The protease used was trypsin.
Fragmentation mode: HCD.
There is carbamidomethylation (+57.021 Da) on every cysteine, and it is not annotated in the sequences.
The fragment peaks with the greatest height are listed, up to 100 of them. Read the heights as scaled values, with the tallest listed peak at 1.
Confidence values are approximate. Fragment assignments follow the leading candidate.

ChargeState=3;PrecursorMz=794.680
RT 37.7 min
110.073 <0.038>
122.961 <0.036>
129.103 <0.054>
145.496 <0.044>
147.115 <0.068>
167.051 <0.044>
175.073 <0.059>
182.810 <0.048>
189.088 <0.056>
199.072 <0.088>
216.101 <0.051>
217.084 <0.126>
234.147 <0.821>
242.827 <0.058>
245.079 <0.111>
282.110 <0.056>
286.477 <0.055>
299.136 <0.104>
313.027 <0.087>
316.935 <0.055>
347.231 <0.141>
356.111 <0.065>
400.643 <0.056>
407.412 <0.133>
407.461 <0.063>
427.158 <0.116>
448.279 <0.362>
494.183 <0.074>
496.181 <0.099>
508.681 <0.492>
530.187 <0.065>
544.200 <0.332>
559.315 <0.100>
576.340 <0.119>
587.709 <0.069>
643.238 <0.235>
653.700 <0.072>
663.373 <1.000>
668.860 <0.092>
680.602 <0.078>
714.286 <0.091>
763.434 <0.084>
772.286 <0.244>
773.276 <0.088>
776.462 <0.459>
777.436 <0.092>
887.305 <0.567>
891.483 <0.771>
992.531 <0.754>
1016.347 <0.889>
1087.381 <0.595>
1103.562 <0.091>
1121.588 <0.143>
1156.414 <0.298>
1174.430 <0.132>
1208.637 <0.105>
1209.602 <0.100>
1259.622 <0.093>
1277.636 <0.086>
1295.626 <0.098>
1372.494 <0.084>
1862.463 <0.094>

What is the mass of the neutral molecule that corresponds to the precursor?
First m/z − 1.00728, then × 3: 2381.018 Da.

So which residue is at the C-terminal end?
Lysine, symbol K.

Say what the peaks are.
147.115 = y1 +K; 234.147 = y2 +S; 347.231 = y3 +I; 448.279 = y4 +T; 576.340 = y5 +Q; 663.373 = y6 +S; 776.462 = y7 +L; 891.483 = y8 +D; 992.531 = y9 +T; 1121.588 = y10 +Q(deam); 1295.626 = y12 +SS; 427.158 = b4; 643.238 = b6 +SE; 772.286 = b7 +E; 887.305 = b8 +D; 1016.347 = b9 +E; 508.681 = b9++; 1087.381 = b10 +A; 544.200 = b10++; 1174.430 = b11 +S; 587.709 = b11++; 129.103 = y1-H2O; 559.315 = y5-NH3; 1103.562 = y10-H2O; 1277.636 = y12-H2O; 496.181 = b5-H2O; 1156.414 = b11-H2O; 1372.494 = b13-H2O; 175.073 = a2; 189.088 = int(SE-CO); 199.072 = int(SE-H2O); 216.101 = int(SQ); 217.084 = int(SE); 245.079 = int(ED); 110.073 = imm. H

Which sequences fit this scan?
DSHSSEEDEASSQ(deam)TDLSQTISK [99%]

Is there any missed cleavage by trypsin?
There are none.

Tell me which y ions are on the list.
y1, y2, y3, y4, y5, y6, y7, y8, y9, y10 and y12.

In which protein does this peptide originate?
Torsin-1A-interacting protein 1 (TOR1AIP1, Q5JTV8), residues 153 to 174.

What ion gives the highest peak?
At m/z 663.373 the ion is y6, which denotes the last 6 residues (SQTISK), charge 1+.